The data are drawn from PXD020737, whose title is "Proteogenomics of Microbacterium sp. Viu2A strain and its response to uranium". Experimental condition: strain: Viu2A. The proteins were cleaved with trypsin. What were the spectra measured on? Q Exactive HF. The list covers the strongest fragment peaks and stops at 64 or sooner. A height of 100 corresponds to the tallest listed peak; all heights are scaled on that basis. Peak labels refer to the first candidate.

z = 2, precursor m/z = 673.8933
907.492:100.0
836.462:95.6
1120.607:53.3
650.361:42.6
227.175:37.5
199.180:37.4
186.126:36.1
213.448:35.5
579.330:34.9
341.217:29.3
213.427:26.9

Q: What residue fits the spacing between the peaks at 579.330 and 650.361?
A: Observed difference: 71.031. Matching residue: alanine (A). Residue mass: 71.037.

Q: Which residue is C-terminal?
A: Arginine [R].

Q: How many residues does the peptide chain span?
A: A total of 13 residues.

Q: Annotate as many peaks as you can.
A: y5 at 579.330 | y6 at 650.361 | y8 at 836.462 | y9 at 907.492 | y11 at 1120.607 | b2 at 227.175 | b3 at 341.217 | a2 at 199.180

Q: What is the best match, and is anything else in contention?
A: IINVASVAGFISR
Match confidence: 99%

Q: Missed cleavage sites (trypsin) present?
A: The peptide contains none.

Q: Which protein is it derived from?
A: SDR family oxidoreductase (F6W70_07000, A0AAD3X6B4, Microbacterium maritypicum), residues 132 to 144; it is shared, with other genes numbering 2.